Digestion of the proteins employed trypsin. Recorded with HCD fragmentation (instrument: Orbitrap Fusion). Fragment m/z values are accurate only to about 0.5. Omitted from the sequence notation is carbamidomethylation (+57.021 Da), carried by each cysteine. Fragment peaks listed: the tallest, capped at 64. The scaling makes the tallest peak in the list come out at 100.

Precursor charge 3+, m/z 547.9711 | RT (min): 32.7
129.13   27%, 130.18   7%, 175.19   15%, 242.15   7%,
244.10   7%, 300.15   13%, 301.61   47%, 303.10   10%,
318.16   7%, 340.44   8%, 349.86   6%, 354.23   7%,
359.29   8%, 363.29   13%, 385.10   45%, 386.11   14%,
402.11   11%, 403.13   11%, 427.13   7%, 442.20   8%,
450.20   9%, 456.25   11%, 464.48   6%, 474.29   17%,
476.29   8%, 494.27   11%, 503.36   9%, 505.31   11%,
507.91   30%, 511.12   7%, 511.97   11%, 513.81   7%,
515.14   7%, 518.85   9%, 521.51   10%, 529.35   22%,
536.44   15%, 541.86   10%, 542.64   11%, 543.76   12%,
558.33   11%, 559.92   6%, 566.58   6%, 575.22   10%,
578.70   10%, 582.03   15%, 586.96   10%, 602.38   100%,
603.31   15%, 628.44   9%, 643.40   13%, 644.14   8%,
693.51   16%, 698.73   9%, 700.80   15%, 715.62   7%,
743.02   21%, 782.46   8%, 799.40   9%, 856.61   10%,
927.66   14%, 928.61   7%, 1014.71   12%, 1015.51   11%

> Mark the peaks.
129.13: y1-H2O; 242.15: b2; 301.61: y5²⁺; 354.23: b7-H2O²⁺; 363.29: b7²⁺; 385.10: y7-H2O²⁺; 464.48: b9²⁺; 505.31: y4; 507.91: y9²⁺; 511.97: b10-H2O²⁺; 529.35: b5; 602.38: y5; 603.31: y5+i; 628.44: b6; 700.80: y13²⁺; 715.62: y6; 856.61: b8; 927.66: b9; 928.61: b9+i; 1014.71: y9

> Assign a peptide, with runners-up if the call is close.
LKGETVPMAIPSDRK
Estimated probability: 0.99
Lower-ranked matches: none in contention

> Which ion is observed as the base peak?
You are looking at y5 at m/z 602.38, which corresponds to the last 5 residues (PSDRK), charge 1+.

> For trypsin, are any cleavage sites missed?
Count: 2. Location: after K2 and R14.

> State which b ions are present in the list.
b2, b5, b6, b7, b8 and b9.